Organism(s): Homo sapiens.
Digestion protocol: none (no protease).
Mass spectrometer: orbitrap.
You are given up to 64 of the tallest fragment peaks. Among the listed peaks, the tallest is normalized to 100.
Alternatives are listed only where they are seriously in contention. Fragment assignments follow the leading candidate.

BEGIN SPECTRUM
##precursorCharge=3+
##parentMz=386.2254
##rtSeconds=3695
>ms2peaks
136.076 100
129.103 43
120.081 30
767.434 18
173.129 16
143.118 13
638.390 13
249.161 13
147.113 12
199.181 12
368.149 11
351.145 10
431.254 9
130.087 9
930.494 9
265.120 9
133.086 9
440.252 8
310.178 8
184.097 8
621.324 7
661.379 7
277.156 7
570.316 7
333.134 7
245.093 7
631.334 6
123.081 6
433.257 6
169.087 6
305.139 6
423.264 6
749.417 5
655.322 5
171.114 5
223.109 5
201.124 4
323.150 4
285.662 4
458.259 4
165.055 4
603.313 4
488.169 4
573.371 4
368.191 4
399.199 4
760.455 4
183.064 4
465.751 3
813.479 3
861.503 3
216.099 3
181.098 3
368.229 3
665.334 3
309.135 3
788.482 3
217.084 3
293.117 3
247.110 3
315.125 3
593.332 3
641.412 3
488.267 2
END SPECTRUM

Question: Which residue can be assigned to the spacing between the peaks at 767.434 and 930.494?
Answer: They sit 163.060 apart, and that matches tyrosine (Y) (residue mass 163.063).

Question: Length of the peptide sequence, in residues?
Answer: 9 residues.

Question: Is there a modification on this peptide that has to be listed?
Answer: No reportable modification.

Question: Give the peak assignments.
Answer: y1-H2O 129.103, y1-NH3 130.087, Imm-Y 136.076, y1 147.113, a2 199.181, y2 310.178, y3 423.264, y7(2+) 465.751, y5 638.390, y6-H2O 749.417, y6 767.434, y7 930.494

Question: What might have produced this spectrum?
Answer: LLYESKLYK [99%]

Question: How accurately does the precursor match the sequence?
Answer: By calculation the m/z is 386.2253, which means an error of +0.4 ppm.